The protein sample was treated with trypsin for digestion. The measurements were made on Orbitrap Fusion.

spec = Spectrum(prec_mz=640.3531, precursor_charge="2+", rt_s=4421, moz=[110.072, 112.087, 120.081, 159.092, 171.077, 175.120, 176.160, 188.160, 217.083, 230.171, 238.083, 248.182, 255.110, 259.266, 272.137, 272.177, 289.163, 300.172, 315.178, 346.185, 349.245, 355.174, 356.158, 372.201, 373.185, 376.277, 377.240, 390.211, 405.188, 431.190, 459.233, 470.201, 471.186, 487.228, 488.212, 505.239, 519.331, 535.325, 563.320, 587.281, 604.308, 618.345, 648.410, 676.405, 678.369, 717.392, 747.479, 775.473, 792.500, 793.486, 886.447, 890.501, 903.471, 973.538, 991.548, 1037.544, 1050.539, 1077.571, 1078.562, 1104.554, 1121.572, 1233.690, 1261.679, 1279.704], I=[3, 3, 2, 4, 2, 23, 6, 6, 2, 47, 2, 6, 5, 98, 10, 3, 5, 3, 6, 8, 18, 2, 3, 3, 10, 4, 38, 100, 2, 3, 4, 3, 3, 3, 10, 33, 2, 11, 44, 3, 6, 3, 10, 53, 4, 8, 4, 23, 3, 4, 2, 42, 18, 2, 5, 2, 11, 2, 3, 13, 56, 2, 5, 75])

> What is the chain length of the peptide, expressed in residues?
It contains 8 residues.

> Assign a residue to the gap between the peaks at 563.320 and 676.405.
Delta = 113.085; match: leucine or isoleucine (L/I) (residue mass 113.084).

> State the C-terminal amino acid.
Arginine, symbol R.

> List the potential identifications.
(tmt)-FWLVN(deam)TNR [near certain]

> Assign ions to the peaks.
mz,ion
112.087,imm(R-NH3)
120.081,imm(F)
159.092,imm(W)
175.120,y1
217.083,internal N(deam)T
230.171,tag ion
272.137,y2-NH3
272.177,internal WL-CO
289.163,y2
300.172,internal WL
349.245,a1
372.201,y3-H2O
373.185,y3-NH3
377.240,b1
390.211,y3
487.228,y4-H2O
488.212,y4-NH3
505.239,y4
535.325,a2
563.320,b2
587.281,y5-NH3
604.308,y5
648.410,a3
676.405,b3
717.392,y6
747.479,a4
775.473,b4
886.447,y7-NH3
890.501,b5
903.471,y7
973.538,b6-H2O
991.548,b6
1279.704,parent

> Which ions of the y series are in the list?
y1, y2, y3, y4, y5, y6 and y7.